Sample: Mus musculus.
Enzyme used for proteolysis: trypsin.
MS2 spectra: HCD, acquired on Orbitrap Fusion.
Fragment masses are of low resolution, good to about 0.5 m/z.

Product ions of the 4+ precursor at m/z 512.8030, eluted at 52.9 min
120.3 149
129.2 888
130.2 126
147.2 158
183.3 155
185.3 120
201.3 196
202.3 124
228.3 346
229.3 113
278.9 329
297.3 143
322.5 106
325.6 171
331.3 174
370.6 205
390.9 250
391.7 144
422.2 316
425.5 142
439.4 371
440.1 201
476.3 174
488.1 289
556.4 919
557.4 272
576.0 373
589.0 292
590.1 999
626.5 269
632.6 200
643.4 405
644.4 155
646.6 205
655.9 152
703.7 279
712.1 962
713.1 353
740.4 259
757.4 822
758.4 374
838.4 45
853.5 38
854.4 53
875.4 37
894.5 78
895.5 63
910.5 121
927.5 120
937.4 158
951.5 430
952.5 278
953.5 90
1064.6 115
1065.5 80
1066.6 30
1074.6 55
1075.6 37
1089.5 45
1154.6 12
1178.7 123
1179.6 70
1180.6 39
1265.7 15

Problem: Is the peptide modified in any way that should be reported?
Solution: No modifications to list.

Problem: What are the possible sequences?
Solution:
1) KVPVKDLPPFGINSPQALK (almost certain, 99%)

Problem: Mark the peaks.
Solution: 147.2: y1, 331.3: y3, 556.4: y5, 278.9: y5^2, 643.4: y6, 322.5: y6^2, 757.4: y7, 927.5: y9, 1074.6: y10, 228.3: b2, 390.9: b7^2, 439.4: b8^2, 488.1: b9^2, 1178.7: b11, 590.1: b11^2, 646.6: b12^2, 703.7: b13^2, 951.5: b18^2, 129.2: y1-18, 297.3: a3, 120.3: Imm-F, 557.4: y5 13C, 644.4: y6 13C, 758.4: y7 13C, 1075.6: y10 13C, 1179.6: b11 13C

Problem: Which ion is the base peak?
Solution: m/z 590.1 corresponds to b11^2, i.e. the first 11 residues (KVPVKDLPPFG), charge 2+.

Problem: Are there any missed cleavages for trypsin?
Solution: Yes, 2: after K1 and K5.